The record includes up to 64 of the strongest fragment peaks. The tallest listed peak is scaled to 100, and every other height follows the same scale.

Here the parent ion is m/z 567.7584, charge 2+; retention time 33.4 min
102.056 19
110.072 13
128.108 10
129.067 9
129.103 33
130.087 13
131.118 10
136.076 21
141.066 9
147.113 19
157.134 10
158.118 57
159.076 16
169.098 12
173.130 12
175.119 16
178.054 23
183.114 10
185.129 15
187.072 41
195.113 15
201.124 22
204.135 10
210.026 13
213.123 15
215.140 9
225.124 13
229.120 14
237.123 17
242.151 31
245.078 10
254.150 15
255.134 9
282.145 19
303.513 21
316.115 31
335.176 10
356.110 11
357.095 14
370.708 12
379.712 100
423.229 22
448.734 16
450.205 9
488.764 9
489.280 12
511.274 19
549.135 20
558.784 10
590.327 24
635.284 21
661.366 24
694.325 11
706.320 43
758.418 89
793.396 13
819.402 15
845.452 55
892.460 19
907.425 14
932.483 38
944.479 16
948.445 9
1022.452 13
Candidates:
1. ADELANADMGK | almost certain
Mods: none | Precursor error: -0.0 ppm | Intensity explained: 22% | Measured neutral mass: 1133.502 Da | Residues the ladder does not order: A1-D2, N6-A7
Peak annotations: 706.320 [y7+], 187.072 [b2+], 129.103 [y1-H2O+], 316.115 [b3+], 635.284 [y6+], 147.113 [y1+], 102.056 [immonium E], 159.076 [a2+], 819.402 [y8+], 130.087 [y1-NH3+], 204.135 [y2+], 335.176 [y3+], 948.445 [y9+], 450.205 [y4+]

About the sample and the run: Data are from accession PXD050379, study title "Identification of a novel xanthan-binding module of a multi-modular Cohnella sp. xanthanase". The sample is from Cohnella sp. enzyme=trypsin. Recorded with HCD fragmentation (instrument: Q Exactive HF).